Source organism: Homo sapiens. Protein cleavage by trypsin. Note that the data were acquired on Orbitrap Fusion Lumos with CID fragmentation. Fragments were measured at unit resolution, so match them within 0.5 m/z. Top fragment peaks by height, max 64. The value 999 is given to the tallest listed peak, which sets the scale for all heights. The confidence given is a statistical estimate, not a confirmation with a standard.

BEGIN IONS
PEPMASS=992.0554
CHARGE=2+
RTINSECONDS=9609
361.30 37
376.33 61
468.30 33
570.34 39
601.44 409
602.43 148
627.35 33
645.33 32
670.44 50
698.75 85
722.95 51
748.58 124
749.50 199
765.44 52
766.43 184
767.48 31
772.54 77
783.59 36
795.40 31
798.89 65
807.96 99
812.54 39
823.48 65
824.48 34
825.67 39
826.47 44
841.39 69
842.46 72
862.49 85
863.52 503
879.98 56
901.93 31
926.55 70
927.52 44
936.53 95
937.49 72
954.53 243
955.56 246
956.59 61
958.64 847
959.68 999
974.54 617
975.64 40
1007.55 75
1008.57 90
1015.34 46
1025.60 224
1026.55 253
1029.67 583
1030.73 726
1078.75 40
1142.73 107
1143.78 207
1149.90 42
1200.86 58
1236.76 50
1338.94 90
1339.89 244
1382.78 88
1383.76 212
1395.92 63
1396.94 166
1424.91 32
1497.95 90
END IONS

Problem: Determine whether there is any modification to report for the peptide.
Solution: Yes, it bears a TMT 6/10/11-plex tag on K16.

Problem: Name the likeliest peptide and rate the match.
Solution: EEEVTGPVIAPLFPQK[TMT6plex] (prob. 99%)

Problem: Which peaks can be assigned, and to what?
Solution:
| m/z | ion |
|---|---|
| 376.33 | y1 |
| 601.44 | y3 |
| 748.58 | y4 |
| 958.64 | y6 |
| 1029.67 | y7 |
| 1142.73 | y8 |
| 1338.94 | y10 |
| 1395.92 | y11 |
| 698.75 | y11(2+) |
| 645.33 | b6 |
| 841.39 | b8 |
| 954.53 | b9 |
| 1025.60 | b10 |
| 1382.78 | b13 |
| 570.34 | b5-H2O |
| 627.35 | b6-H2O |
| 823.48 | b8-H2O |
| 936.53 | b9-H2O |
| 1007.55 | b10-H2O |
| 1008.57 | b10-NH3 |
| 926.55 | a9 |
| 602.43 | y3+i |
| 824.48 | b8-H2O+i |
| 937.49 | b9-H2O+i |

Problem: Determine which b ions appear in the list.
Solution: b6, b8, b9, b10 and b13.

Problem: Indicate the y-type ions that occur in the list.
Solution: y1, y3, y4, y6, y7, y8, y10 and y11.

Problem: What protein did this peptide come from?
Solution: U5 small nuclear ribonucleoprotein 200 kDa helicase (SNRNP200, O75643), residues 2044 to 2059.

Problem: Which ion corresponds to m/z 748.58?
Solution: It is y4 at m/z 748.58: the last 4 residues (FPQK), charge 1+.